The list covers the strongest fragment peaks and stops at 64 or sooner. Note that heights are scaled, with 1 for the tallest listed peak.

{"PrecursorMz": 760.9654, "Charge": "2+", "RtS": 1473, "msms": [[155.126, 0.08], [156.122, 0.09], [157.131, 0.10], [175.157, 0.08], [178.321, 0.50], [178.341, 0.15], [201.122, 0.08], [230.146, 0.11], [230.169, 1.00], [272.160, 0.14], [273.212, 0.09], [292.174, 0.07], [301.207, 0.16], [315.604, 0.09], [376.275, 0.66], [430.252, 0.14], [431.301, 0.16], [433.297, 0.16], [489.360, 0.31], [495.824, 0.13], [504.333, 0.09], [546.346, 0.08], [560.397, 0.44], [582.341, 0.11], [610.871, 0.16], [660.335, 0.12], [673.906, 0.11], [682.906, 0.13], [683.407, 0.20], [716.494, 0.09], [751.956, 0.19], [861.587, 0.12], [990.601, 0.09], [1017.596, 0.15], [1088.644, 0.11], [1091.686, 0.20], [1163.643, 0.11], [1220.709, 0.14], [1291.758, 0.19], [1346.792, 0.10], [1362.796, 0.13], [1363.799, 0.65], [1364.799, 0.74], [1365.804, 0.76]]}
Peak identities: y1 +K(tmt) (376.275), y2 +G (433.297), y3 +A (504.333), y4 +K(tmt) (861.587), y4++ (431.301), y5++ +E (495.824), y6 +T (1091.686), y6++ (546.346), y7 +E (1220.709), y7++ (610.871), b1 +(tmt)-A (301.207), b2 +E (430.252), b4 +TE (660.335), b5 +K(tmt) (1017.596), b6 +A (1088.644), a1 (273.212), precursor-H2O++ (751.956), whole tag (230.169)
Sequences that fit:
  (tmt)-AETEK(tmt)AGK(tmt) (0.99)
Chemical formula: C58[13C]12H120N13[15N]3O20; Calculated mass: 1519.9178 Da; Precursor mass error: -1.0 ppm; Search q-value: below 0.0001

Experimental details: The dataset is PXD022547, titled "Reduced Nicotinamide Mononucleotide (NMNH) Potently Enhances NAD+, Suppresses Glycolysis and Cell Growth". Source species: Homo sapiens. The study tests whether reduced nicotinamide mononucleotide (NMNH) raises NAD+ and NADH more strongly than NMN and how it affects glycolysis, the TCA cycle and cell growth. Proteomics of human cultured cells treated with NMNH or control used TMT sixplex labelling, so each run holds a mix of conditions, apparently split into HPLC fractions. Sample details: material: cultured cells. The digest was prepared with trypsin. For these measurements the instrument was Orbitrap Fusion Lumos and fragmentation was done by HCD.